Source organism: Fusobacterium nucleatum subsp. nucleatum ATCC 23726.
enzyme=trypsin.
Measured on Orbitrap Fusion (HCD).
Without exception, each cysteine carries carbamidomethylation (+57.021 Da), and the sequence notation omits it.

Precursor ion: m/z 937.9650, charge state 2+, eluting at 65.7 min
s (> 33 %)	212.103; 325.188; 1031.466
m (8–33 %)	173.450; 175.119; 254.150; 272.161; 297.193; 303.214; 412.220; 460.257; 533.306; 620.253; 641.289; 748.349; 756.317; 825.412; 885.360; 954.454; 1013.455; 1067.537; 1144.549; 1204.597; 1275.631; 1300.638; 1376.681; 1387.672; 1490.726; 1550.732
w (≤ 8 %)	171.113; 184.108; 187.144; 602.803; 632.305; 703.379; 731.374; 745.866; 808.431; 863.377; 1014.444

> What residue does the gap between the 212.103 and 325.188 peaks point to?
The difference is 113.085, which corresponds to leucine or isoleucine (L/I), residue mass 113.084.

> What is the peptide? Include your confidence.
PNIYSGVLPADKNDDEK
Match probability: 99%

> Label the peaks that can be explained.
  184.108 a2
  212.103 b2
  297.193 a3
  325.188 b3
  412.220 internal PADK
  620.253 y5
  632.305 b6
  641.289 internal PADKND
  703.379 a7
  731.374 b7
  748.349 y6
  863.377 y7
  1013.455 y9-H2O
  1014.444 y9-NH3
  1031.466 y9
  1144.549 y10
  1300.638 y12
  1387.672 y13
  1550.732 y14

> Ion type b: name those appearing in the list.
b2, b3, b6 and b7.

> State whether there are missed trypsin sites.
Missed after K12; count 1.